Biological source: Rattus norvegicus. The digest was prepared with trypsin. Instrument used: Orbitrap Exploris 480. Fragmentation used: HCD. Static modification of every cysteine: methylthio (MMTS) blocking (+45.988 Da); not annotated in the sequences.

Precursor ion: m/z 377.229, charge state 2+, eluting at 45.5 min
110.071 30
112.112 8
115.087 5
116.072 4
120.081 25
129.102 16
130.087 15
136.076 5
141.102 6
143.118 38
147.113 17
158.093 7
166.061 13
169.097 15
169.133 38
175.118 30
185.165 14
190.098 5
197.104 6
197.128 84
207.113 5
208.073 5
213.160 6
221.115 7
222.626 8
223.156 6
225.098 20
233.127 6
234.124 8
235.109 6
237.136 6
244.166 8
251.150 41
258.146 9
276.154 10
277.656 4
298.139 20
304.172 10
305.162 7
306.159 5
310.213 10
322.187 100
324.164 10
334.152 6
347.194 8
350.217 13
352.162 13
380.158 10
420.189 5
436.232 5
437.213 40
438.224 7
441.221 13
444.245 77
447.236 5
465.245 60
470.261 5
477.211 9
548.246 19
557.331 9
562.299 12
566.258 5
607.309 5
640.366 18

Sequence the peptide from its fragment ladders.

Precursor m/z 377.229 at 2+ works out to 752.443 Da neutral mass.

From a start of water plus a proton (19.018), the y ions read from the C-terminal end:
y1 147.113: +128.095 = K
y2 244.166: +97.053 = P
y4 444.245: +200.079 = a gap that could be A + E
y6 640.366: +196.121 = a gap that could be P + V
The whole peptide (MH+) lies 113.08 above the last y ion, matching L/I

b ladder, read from the N-terminal end, beginning with a proton (1.007):
b2 213.160: +212.153 = a gap that could be L/I + V
b3 310.213: +97.053 = P

Across the two ladders, b 213.160 to the complement of y 640.366: 99.07 = V

From these steps alone: LVP(200.079 Da)PK. L = Leu or Ile.

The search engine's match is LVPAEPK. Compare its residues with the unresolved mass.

AE accounts for the 200.079 gap (calc. 200.080).
Total: 752.443 Da calculated, 752.443 Da from the precursor.

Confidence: probable, 90%
Annotation:
129.102: y(1)-H2O
130.087: y(1)-NH3
147.113: y(1)
185.165: a(2)
213.160: b(2)
222.626: y(4)++
244.166: y(2)
310.213: b(3)
444.245: y(4)
640.366: y(6)
Apparently also in the isolation window: LHVDPENFR [z=3] - y(1) 175.118, b(2) 251.150, y(2) 322.187, b(3) 350.217, y(3) 436.232, b(4) 465.245, b(5) 562.299